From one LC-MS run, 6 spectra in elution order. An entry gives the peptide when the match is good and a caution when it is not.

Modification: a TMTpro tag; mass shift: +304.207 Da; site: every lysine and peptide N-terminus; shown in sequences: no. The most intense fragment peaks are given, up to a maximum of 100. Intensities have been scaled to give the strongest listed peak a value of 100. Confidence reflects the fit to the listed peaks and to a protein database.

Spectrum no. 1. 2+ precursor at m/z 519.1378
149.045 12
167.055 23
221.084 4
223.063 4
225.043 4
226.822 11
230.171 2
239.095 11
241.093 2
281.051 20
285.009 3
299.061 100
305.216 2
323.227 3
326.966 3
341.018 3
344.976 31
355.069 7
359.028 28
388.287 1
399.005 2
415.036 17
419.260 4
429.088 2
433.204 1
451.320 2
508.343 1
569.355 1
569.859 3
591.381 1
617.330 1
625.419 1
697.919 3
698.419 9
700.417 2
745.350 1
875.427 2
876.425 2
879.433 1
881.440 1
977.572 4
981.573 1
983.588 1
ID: unknown

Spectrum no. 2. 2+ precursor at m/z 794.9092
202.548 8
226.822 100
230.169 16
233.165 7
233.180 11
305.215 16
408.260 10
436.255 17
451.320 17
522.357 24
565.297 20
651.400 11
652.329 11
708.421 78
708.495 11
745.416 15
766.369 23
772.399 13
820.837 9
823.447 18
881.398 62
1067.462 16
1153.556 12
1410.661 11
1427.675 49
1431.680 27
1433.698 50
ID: none found

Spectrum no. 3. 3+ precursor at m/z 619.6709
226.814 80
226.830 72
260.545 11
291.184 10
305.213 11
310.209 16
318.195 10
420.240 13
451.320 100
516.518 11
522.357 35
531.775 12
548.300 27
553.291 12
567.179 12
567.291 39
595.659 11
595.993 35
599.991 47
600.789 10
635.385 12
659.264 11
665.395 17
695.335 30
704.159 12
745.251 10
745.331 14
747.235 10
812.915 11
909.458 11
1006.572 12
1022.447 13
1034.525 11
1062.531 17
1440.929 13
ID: unknown

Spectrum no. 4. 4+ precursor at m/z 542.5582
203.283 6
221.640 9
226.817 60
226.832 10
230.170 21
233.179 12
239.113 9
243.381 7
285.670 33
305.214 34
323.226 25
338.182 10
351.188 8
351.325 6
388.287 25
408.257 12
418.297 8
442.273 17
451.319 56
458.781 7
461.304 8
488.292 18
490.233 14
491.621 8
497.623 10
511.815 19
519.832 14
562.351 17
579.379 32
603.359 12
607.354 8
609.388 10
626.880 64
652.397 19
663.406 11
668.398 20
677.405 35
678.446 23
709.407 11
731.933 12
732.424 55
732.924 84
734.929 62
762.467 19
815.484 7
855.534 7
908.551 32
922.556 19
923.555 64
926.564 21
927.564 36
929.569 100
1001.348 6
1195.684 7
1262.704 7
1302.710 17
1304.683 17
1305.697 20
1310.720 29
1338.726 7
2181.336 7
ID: HAGMYDFKTGK
Match confidence: very likely
Other possibilities: none close
Bonds covered: 7 of 10; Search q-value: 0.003; Taxon: Bdellovibrio bacteriovorus
Assigned peaks: {"451.319": "y1", "609.388": "y3", "652.397": "y6++", "442.273": "b1", "221.640": "b1++", "285.670": "b3++", "351.188": "b4++", "490.233": "b6++", "305.214": "intact tag"}

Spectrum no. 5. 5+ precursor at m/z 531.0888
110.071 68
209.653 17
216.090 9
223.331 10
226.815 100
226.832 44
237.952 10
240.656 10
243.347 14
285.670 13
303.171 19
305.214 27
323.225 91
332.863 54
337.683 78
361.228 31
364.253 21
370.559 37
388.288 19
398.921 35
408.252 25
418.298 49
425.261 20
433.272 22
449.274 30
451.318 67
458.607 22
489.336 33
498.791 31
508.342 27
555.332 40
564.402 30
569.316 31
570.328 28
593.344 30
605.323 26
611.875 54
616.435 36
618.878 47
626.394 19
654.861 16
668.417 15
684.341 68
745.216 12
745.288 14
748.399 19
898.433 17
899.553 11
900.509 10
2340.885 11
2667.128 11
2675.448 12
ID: not identified

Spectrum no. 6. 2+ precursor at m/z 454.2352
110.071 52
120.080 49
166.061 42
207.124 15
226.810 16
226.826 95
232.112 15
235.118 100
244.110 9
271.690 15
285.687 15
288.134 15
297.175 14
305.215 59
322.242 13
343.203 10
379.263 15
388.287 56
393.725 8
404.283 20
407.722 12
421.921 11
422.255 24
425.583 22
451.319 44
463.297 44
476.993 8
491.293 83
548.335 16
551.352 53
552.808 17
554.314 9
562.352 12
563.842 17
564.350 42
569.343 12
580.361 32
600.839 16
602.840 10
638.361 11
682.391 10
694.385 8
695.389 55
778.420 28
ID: not identified

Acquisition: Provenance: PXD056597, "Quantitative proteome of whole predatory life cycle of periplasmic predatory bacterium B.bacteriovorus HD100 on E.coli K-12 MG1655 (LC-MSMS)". The sample originates from Bdellovibrio bacteriovorus HD100. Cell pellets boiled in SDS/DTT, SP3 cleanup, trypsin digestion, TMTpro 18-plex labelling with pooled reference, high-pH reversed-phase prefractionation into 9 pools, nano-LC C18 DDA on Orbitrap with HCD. Sample conditions: strain: HD100 and K-12 MG1655; material: cell pellet; genotype: wild type; medium: Ca/HEPES buffer. Proteins were subjected to digestion with trypsin. MS/MS acquired on Orbitrap Fusion Lumos.